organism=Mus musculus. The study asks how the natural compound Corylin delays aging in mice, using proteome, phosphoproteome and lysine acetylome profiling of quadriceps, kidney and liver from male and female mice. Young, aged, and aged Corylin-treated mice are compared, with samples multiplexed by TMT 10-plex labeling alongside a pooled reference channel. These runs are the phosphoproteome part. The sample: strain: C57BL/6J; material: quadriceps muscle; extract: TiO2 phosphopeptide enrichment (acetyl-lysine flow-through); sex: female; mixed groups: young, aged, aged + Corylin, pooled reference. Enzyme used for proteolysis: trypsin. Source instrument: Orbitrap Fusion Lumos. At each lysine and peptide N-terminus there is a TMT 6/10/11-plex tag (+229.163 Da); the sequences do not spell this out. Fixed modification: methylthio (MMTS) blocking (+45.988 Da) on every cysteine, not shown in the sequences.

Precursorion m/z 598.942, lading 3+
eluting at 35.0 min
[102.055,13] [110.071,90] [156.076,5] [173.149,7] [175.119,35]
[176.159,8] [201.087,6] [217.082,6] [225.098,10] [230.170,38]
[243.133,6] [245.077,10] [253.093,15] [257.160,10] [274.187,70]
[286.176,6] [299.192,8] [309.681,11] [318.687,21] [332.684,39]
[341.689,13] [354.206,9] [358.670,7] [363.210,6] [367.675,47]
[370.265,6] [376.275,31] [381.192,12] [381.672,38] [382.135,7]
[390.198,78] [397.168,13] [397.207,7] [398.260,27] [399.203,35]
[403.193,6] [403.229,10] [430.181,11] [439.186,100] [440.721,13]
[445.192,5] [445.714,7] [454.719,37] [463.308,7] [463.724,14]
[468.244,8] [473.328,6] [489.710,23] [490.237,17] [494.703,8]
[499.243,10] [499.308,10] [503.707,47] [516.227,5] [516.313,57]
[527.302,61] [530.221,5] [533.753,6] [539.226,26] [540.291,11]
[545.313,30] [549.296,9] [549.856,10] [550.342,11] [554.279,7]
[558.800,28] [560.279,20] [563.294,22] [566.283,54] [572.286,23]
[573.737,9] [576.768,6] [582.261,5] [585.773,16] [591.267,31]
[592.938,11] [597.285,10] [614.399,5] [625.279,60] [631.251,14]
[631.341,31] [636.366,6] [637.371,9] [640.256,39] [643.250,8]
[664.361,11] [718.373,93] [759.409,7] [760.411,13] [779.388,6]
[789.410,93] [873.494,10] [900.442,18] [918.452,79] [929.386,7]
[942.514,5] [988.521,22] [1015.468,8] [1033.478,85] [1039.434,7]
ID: S[Phospho]VEHDEASDLEVR, 99%
PTMs: phosphorylation on S1 | Explained intensity: 72% | Cleavages seen: 11 of 12 | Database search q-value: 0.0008 | From protein: Smoothelin-like protein 2 (Smtnl2, Q8CI12) | Location: 131-143 | Taxon: Mus musculus | Specificity: one end was not made by the enzyme | Order not shown by the fragments: V2-E3
Fragment assignments: 102.055 E immonium, 110.071 H immonium, 175.119 y(1), 201.087 internal EA, 217.082 internal DE-CO, 225.098 internal HD-CO, 230.170 tag ion, 243.133 internal LE, 245.077 internal DE, 253.093 internal HD, 257.160 y(2)-NH3, 274.187 y(2), 332.684 b(4)-H3PO4++, 381.672 b(4)++, 382.135 internal EHD, 390.198 b(5)-H3PO4++, 397.168 b(1), 398.260 b(2)-H3PO4, 403.229 y(3), 430.181 b(5)-H2O++, 439.186 b(5)++, 445.192 internal SDLE, 454.719 b(6)-H3PO4++, 468.244 a(2), 490.237 b(7)-H3PO4++, 494.703 b(6)-H2O++, 503.707 b(6)++, 516.313 y(4), 527.302 b(3)-H3PO4, 530.221 b(7)-H2O++, 533.753 b(8)-H3PO4++, 539.226 b(7)++, 566.283 precursor-H3PO4+++, 573.737 b(8)-H2O++, 576.768 y(10)-H2O++, 585.773 y(10)++, 591.267 b(9)-H3PO4++, 592.938 precursor-H2O+++, 597.285 a(3), 625.279 b(3), 631.251 b(9)-H2O++, 631.341 y(5), 640.256 b(9)++, 664.361 b(4)-H3PO4, 718.373 y(6), 779.388 b(5)-H3PO4, 789.410 y(7), 900.442 y(8)-H2O, 918.452 y(8), 1015.468 y(9)-H2O, 1033.478 y(9)